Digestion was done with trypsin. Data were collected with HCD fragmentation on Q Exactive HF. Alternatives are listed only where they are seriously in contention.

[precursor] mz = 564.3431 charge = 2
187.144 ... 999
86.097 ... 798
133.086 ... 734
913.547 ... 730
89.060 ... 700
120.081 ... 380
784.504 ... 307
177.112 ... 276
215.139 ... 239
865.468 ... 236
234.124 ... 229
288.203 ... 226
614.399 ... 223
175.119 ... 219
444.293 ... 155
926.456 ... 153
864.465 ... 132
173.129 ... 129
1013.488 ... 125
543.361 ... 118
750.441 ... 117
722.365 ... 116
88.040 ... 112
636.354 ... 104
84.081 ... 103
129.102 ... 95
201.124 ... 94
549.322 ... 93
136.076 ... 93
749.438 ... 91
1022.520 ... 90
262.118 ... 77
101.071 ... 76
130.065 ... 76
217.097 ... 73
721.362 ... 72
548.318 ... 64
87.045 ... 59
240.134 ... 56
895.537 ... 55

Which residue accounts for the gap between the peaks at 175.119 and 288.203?
Observed 113.084, residue mass 113.084, matched to leucine or isoleucine (L/I).

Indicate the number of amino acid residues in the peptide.
Length: 11 residues.

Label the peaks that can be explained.
86.097 [Imm-L/I], 175.119 [y1], 187.144 [a2], 215.139 [b2], 288.203 [y2], 444.293 [y4], 543.361 [y5], 614.399 [y6], 784.504 [y8], 895.537 [y9-H2O], 913.547 [y9]

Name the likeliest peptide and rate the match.
1. TIEGLAVGVIR [confident]

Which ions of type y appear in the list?
y1, y2, y4, y5, y6, y8 and y9.

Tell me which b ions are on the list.
b2.

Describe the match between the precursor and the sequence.
Since the calculated m/z is 564.3428, the error works out to +0.6 ppm.

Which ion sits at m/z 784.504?
m/z 784.504 = y8; the last 8 residues (GLAVGVIR), charge 1+.